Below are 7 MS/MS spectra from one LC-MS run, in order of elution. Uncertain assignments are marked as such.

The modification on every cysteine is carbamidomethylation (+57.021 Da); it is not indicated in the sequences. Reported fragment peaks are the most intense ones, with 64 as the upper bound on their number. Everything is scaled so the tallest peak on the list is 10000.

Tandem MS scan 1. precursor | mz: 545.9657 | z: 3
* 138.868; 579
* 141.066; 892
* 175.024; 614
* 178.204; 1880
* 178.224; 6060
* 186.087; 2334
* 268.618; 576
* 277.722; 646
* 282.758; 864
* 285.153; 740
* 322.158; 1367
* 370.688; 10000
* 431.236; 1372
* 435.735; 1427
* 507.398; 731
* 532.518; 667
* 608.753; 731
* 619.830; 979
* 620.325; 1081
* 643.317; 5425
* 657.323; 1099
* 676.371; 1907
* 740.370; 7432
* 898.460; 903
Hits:
* ANVINKQEHDIIK[GG] - 0.50
* ANVINK[GG]QEHDIIK - 0.40
The site of the modification is ambiguous.
Source protein: Baculoviral IAP repeat-containing protein 2 (BIRC2, Q13490)
Location: 485-497
Peak assignments (first sequence):
186.087	b2
285.153	b3
619.830	y9++
676.371	y10++

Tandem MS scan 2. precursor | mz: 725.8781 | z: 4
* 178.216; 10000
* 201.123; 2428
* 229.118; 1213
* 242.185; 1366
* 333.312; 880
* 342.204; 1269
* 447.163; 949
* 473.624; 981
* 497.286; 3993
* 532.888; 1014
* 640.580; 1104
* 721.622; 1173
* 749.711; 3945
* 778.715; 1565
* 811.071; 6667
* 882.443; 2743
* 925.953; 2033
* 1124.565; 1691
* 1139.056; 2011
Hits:
* DILK[GG]PSPGKSPGTRPEDEAEGKPPQR - 0.40
* DILKPSPGK[GG]SPGTRPEDEAEGKPPQR - 0.20
* none of these - 0.40
The site of the modification is ambiguous.
Peak assignments (first sequence):
201.123	a2
229.118	b2
342.204	b3
497.286	y4
640.580	y23++++
721.622	p-NH3++++
882.443	y16++
925.953	y17++

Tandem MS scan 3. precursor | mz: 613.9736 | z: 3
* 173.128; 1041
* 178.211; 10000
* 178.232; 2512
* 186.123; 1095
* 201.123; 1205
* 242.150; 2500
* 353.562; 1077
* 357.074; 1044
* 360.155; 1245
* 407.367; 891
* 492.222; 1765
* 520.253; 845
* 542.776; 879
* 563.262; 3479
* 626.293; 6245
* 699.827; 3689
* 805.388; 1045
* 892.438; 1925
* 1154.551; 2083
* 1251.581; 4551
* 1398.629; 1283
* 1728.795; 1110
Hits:
* LQSIFPDFSK[GG]AGMER - 0.99
Molecular formula: C81H126N22O25S
Source protein: CD83 antigen (CD83, Q01151)
Location: 168-182
Peak assignments:
173.128	internal SI-CO
201.123	internal SI
242.150	b2
360.155	internal FPD
492.222	y4
520.253	y8++
563.262	y5
626.293	y10++
699.827	y11++
805.388	y6
892.438	y7
1251.581	y10
1398.629	y11

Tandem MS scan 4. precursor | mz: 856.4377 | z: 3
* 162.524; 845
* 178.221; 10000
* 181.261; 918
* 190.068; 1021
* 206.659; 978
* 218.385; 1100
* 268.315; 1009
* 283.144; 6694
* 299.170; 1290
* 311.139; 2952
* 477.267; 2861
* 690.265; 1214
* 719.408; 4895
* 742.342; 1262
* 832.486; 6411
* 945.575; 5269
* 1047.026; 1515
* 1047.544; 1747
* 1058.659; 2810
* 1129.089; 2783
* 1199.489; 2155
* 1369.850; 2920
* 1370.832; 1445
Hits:
* FYFQCEGHEPTLLLIK[GG]TTQK - 0.90
Molecular formula: C117H179N29O34S
Source protein: TBC1 domain family member 24 (TBC1D24, Q9ULP9)
Location: 382-401
Peak assignments:
283.144	a2
311.139	b2
477.267	y4
690.265	b11-NH3++
719.408	y5
832.486	y6
945.575	y7
1047.026	y17-NH3++
1058.659	y8
1129.089	y18++
1369.850	y11

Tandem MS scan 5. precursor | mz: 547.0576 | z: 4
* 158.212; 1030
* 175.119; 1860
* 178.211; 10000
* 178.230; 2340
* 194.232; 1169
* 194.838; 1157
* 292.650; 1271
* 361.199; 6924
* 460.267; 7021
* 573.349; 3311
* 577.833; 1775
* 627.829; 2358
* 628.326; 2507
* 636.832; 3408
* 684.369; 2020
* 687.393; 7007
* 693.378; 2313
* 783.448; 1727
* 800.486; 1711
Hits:
* K[GG]LDTKQQTNTLLNLVWR - 0.45
* KLDTK[GG]QQTNTLLNLVWR - 0.40
The site of the modification is ambiguous.
Source protein: Ubiquitin-protein ligase E3C (UBE3C, Q15386)
Location: 398-414
Peak assignments (first sequence):
175.119	y1
361.199	y2
460.267	y3
573.349	y4
627.829	b10-H2O++
628.326	b10-NH3++
636.832	b10++
684.369	b11-H2O++
687.393	y5
693.378	b11++
783.448	y6-NH3
800.486	y6

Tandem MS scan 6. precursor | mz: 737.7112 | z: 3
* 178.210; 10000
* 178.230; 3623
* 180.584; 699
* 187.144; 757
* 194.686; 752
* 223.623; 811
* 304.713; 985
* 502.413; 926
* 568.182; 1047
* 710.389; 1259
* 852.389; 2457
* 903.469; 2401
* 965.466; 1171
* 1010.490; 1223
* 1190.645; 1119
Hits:
* DHADSNIVIMLVGNK[GG]SDLR - 0.60
* none of these - 0.40
Peak assignments:
852.389	b8
903.469	y7
965.466	b9
1010.490	b18-NH3++

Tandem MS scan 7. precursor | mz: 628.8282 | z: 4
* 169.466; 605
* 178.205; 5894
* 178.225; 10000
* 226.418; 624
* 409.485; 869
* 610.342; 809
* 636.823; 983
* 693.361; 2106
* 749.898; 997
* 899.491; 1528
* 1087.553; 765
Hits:
* GK[GG]VLHEEHVELLMEEFAFLK - 0.60
* none of these - 0.40
Peak assignments:
636.823	b10++
693.361	b11++
749.898	b12++

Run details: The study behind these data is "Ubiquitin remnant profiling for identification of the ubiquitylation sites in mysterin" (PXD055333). Derived from Homo sapiens. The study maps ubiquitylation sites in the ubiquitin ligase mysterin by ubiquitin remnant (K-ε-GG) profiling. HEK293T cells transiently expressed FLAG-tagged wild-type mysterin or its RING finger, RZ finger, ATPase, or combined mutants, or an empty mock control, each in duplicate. The sample: strain: HEK293T; material: cells; genotype: mysterin wild type overexpression; extract: K-ε-GG ubiquitin remnant peptide enrichment. Digestion of the proteins employed trypsin. Tandem mass spectra were obtained on Orbitrap Fusion Lumos by means of HCD fragmentation.